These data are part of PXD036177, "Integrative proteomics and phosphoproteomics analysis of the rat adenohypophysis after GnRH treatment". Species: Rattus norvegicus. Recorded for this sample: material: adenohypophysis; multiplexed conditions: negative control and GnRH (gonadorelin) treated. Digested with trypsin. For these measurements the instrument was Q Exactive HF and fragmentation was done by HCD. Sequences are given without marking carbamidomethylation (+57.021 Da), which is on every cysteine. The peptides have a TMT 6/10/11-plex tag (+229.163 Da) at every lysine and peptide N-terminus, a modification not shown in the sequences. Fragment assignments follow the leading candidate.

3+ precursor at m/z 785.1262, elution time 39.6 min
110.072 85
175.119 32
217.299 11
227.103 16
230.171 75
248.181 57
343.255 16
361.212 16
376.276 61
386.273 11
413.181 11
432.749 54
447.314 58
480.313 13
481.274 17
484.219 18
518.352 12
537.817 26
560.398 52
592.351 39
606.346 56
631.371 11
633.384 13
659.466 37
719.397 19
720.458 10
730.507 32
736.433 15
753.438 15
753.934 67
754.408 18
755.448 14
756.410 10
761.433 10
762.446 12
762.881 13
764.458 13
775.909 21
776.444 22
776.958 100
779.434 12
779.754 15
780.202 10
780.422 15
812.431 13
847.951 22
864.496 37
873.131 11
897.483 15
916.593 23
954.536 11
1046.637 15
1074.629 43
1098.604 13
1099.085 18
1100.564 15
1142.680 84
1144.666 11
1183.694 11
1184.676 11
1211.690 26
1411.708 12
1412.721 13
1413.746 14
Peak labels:
* 110.072 = immonium H
* 227.103 = internal PE
* 230.171 = cleaved tag
* 343.255 = b1
* 376.276 = y1
* 413.181 = internal PEW
* 432.749 = b5(2+)
* 447.314 = y2
* 480.313 = b2
* 481.274 = b6(2+)
* 484.219 = internal PEWA
* 537.817 = b7(2+)
* 560.398 = y3
* 606.346 = b8(2+)
* 631.371 = y9-H2O(2+)
* 659.466 = y4
* 719.397 = b10(2+)
* 730.507 = y5
* 736.433 = b4
* 812.431 = b11(2+)
* 847.951 = b12(2+)
* 864.496 = b5
* 897.483 = b13(2+)
* 1046.637 = a7
* 1074.629 = b7
* 1142.680 = y8
* 1183.694 = a8
* 1211.690 = b8
Sequence: LHQQQPLHPEWAVLAK [near certain]
Chemical formula: C104[13C]8H175N27[15N]2O26
Precursor mass error: +4.1 ppm
Explained intensity: 57%
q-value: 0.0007
Protein: Methylmalonyl-CoA mutase, mitochondrial (Mmut, D3ZKG1)
Species: Rattus norvegicus
Observed mass: 2352.357 Da
Peptide ends: one end was not made by the enzyme
Stretches of unproven order: P9-E10